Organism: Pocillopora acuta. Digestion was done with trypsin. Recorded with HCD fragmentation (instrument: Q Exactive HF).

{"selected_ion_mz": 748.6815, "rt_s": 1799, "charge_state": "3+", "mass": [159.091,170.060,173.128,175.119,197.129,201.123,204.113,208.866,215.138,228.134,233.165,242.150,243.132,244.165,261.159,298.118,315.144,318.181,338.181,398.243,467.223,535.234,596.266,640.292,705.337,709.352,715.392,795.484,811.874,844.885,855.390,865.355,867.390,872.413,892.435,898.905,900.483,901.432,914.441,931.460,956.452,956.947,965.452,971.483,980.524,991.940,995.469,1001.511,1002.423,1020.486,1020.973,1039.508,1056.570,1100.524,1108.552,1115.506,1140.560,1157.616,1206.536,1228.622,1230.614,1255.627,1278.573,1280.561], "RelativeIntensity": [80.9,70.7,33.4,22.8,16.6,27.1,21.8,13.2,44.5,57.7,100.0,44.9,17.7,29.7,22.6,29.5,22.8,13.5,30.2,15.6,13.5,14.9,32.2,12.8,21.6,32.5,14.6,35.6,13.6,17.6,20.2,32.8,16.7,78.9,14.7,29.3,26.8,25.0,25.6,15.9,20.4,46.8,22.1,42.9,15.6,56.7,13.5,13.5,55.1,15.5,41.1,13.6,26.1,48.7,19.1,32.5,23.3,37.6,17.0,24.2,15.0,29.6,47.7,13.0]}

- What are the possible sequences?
  WQQLSDEEKEVYIEEYR (highly likely)

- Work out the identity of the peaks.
  imm W 159.09, y1 175.12, b2-17 298.12, b2 315.14, y2 338.18, y3 467.22, y4 596.27, y5 709.35, y13^2 844.89, y6-17 855.39, y6 872.41, y14^2 901.43, y15-18^2 956.45, y15-17^2 956.95, y15^2 965.45, y7 971.48, y16-18^2 1020.49, y16-17^2 1020.97, y8 1100.52, y9 1228.62
Probable second peptide in the scan: FLGESSGSTVYLHC[Carbamidomethyl]AVEAC[Carbamidomethyl]R (3+, m/z 748.35): b2 261.16, b3 318.18, y6 705.34, y8 1002.42, y9 1115.51, y10 1278.57